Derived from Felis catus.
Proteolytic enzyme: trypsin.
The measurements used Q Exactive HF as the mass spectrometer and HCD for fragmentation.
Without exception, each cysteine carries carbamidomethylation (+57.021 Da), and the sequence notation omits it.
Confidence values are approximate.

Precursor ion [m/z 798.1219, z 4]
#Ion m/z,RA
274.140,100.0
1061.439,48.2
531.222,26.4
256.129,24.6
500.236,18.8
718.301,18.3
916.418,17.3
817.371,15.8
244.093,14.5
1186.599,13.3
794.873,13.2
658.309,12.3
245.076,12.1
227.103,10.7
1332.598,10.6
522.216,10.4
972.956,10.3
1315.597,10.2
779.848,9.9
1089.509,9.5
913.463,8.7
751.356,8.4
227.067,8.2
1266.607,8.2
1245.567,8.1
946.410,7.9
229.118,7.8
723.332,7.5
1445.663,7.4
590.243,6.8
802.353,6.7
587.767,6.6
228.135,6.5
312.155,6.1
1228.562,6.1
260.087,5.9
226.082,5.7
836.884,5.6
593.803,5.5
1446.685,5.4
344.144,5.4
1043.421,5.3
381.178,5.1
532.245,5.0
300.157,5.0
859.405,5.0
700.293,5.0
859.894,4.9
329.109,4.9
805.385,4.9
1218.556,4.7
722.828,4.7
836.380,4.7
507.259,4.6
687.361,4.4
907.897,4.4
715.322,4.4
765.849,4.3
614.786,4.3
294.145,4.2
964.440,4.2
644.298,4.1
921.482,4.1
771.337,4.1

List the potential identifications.
DGSSKDQVEDLALNESGEEPQRPAHPEPGT
Probability: 99%

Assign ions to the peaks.
274.14 → y3
500.24 → y5
805.39 → y8
1186.60 → y11
593.80 → y11++
751.36 → y14++
794.87 → y15++
916.42 → y17++
972.96 → y18++
260.09 → b3
590.24 → b6
718.30 → b7
817.37 → b8
946.41 → b9
1061.44 → b10
531.22 → b10++
587.77 → b11++
1245.57 → b12
256.13 → y3-H2O
907.90 → y17-NH3++
964.44 → y18-NH3++
329.11 → b4-H2O
700.29 → b7-H2O
1043.42 → b10-H2O
522.22 → b10-H2O++
836.38 → b16-NH3++
227.07 → internal ED-H2O
227.10 → internal EP
228.14 → internal QV
229.12 → internal VE
244.09 → internal DQ
245.08 → internal ED
300.16 → internal DLA
344.14 → internal VED
381.18 → internal PEPG
836.88 → b16-NH3++ 13C

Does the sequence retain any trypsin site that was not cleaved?
The enzyme failed to cut after K5, giving a count of 1.

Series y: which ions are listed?
y3, y5, y8, y11, y14, y15, y17 and y18.